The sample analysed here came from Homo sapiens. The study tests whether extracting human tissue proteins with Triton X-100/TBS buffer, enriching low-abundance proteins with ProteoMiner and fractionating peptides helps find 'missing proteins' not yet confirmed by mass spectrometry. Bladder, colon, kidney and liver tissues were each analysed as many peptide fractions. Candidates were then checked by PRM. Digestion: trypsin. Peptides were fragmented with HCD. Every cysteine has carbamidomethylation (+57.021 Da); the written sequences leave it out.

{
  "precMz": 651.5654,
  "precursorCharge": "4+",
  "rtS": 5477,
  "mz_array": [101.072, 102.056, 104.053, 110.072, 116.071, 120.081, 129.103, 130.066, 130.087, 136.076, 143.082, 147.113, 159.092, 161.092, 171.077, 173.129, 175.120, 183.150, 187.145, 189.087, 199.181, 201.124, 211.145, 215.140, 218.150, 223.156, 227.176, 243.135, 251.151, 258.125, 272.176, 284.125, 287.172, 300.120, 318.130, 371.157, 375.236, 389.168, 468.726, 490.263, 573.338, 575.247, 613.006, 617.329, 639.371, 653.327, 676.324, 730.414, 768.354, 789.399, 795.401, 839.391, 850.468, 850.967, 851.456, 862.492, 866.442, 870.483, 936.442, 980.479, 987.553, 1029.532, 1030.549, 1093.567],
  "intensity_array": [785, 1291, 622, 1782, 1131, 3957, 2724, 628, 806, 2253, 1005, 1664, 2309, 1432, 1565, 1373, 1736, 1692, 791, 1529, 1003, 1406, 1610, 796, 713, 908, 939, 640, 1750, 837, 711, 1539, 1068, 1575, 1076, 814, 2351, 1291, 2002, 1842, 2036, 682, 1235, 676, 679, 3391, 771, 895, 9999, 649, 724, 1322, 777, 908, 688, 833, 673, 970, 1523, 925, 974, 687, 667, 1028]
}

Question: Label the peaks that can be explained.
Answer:
175.120,y1+
375.236,y3+
490.263,y4+
653.327,y5+
768.354,y6+
839.391,y7+
936.442,y8+
468.726,y8++
189.087,b2+
318.130,b3+
389.168,b4+
575.247,b5+
171.077,b2-H2O+
300.120,b3-H2O+
371.157,b4-H2O+
676.324,b12-H2O++
161.092,a2+
173.129,int. SL-CO
199.181,int. LL-CO
201.124,int. SL
215.140,int. IE-CO
223.156,int. HL-CO
227.176,int. LL
243.135,int. IE
251.151,int. HL
258.125,int. AW
284.125,int. PAD
102.056,imm(E)
110.072,imm(H)
136.076,imm(Y)
159.092,imm(W)

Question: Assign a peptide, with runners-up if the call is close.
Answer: STEAWIENTSHLLANPADYDSLR [almost certain, 99%]

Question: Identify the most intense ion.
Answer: Assignment for m/z 768.354: y6+, i.e. the last 6 residues (DYDSLR), charge 1+.